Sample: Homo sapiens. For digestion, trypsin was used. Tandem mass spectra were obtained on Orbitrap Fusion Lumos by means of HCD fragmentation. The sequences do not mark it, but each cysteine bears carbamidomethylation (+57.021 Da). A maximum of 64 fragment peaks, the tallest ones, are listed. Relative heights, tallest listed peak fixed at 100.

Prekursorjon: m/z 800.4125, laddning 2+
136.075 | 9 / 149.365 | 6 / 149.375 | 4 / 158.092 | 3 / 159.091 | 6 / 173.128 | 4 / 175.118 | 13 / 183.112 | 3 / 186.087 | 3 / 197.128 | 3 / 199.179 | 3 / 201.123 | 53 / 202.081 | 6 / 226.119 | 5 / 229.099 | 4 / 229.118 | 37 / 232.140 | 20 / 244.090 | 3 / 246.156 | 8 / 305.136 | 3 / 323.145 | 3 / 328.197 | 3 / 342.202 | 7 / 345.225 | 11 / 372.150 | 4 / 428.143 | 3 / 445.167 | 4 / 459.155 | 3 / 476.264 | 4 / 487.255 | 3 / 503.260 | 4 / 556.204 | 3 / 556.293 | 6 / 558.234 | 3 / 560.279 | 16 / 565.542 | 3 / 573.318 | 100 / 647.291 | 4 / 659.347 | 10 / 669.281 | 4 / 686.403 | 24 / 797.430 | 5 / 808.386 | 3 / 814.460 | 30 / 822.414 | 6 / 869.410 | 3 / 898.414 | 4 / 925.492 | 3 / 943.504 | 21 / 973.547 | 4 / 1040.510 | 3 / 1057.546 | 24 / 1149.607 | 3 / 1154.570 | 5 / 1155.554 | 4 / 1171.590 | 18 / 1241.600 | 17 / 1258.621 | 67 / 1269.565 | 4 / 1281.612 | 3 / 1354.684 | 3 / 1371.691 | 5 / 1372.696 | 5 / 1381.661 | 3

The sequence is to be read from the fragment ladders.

Precursor: m/z 800.4125; charge: 2+; neutral mass: 1598.810 Da.

y ladder from the C-terminus, baseline water + proton = 19.018:
y1 175.118: +156.100 = R
y2 232.140: +57.022 = G
y3 345.225: +113.085 = L/I
y4 476.264: +131.039 = M
y5 573.318: +97.054 = P
y6 686.403: +113.085 = L/I
y7 814.460: +128.057 = Q
y8 943.504: +129.044 = E
y9 1057.546: +114.042 = N
y10 1171.590: +114.044 = N
y11 1258.621: +87.031 = S
y12 1371.691: +113.070 = L/I
From the final y ion to the full peptide (MH+): 228.13 = a gap that may be D + L/I, or E + V (this step gives no order)

Stepping through the b ions from the N-terminus, beginning from a proton (1.007):
b2 229.118: +228.111 = a gap that may be D + L/I, or E + V, or M + P (this step gives no order)
b3 342.202: +113.084 = L/I

Combined: [gap 228.111]LSNNEQLPMLGR. These steps give only the mass of each gap. Each L may be isoleucine.

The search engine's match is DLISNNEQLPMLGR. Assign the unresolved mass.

DL weighs 228.111, for the gap of 228.111.
Total: 1598.809 Da calculated, 1598.810 Da from the precursor.

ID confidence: 99%
Ions assigned: y1-17 (158.092); y1 (175.118); a2 (201.123); internal SN (202.081); internal PM (229.099); b2 (229.118); y2 (232.140); y3-17 (328.197); b3 (342.202); y3 (345.225); internal NEQ (372.150); internal SNNE (445.167); y4 (476.264); y5-17 (556.293); y5 (573.318); y6 (686.403); y7-17 (797.430); y7 (814.460); y8-18 (925.492); y8 (943.504); y9-17 (1040.510); y9 (1057.546); y10-17 (1154.570); y10 (1171.590); y11-17 (1241.600); y11 (1258.621); y12-17 (1354.684); y12 (1371.691); y12 isotope (1372.696)